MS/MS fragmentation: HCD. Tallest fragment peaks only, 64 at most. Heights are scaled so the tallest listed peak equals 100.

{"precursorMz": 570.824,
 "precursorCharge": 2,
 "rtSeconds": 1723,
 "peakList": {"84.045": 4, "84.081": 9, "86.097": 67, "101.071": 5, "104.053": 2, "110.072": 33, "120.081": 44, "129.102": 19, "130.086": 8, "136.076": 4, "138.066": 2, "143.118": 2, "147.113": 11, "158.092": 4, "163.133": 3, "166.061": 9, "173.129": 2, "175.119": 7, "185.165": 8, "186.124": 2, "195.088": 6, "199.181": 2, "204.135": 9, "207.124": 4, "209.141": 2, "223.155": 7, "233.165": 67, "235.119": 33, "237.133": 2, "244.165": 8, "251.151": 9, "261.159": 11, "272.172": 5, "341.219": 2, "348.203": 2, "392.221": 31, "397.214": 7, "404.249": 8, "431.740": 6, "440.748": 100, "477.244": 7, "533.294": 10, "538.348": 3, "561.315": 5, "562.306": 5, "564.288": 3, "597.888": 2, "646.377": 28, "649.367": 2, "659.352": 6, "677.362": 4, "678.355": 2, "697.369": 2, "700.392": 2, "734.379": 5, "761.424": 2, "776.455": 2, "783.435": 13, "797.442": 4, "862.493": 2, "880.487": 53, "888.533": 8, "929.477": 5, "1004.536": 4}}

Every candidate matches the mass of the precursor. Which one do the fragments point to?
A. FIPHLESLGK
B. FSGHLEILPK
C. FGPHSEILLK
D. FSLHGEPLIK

Answer: A, FIPHLESLGK.

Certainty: secure, 99%
Ions assigned:
147.113	y1
204.135	y2
404.249	y4
533.294	y5
646.377	y6
783.435	y7
392.221	y7^2
880.487	y8
440.748	y8^2
261.159	b2
129.102	y1-H2O
130.086	y1-NH3
186.124	y2-H2O
431.740	y8-H2O^2
233.165	a2
562.306	parent-NH3^2
207.124	internal PH-CO
223.155	internal HL-CO
235.119	internal PH
251.151	internal HL
348.203	internal IPH
477.244	internal PHLE
677.362	internal PHLESL
84.045	imm(E-H2O)
84.081	imm(K-NH3)
86.097	imm(L/I)
110.072	imm(H)
120.081	imm(F)